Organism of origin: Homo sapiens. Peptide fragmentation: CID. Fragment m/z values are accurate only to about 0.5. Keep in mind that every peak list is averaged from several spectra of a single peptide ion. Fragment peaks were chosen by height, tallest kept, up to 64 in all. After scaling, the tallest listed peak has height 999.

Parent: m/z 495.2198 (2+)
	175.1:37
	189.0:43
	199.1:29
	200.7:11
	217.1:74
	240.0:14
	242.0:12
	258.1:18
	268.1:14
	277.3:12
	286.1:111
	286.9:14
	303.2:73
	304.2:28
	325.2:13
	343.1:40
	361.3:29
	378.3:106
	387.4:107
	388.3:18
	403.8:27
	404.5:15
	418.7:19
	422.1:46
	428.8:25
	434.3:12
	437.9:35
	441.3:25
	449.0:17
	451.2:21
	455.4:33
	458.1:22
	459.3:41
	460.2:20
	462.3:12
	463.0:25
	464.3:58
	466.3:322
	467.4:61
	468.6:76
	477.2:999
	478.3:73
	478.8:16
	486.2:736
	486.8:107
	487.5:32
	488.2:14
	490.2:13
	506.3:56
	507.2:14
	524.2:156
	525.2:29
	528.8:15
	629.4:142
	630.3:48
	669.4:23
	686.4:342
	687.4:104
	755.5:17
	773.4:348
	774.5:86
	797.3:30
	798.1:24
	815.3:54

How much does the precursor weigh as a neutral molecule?
Neutral mass: 988.425 Da; formula: (m/z − 1.00728) × 2.

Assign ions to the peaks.
mz,ion
175.1,y1
199.1,b2-18
217.1,b2
286.1,b3-18
303.2,y2
304.2,b3
343.1,b4-18
361.3,b4
378.3,y6-18^2+
387.4,y6^2+
466.3,y3
467.4,y3 iso1
486.2,precursor-18^2+
506.3,b5-18
507.2,b5-18 iso1
524.2,b5
525.2,b5 iso1
629.4,y4
630.3,y4 iso1
686.4,y5
773.4,y6
774.5,y6 iso1
797.3,b7-18
815.3,b7

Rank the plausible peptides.
DTSGYYQR [secure, 99%]

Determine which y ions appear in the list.
y1, y2, y3, y4, y5 and y6.

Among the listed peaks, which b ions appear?
b2, b3, b4, b5 and b7.

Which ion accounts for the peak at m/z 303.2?
m/z 303.2 is due to y2, that is, the last 2 residues (QR), charge 1+.

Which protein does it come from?
Annexin A5 (ANXA5, P08758), residues 144 to 151.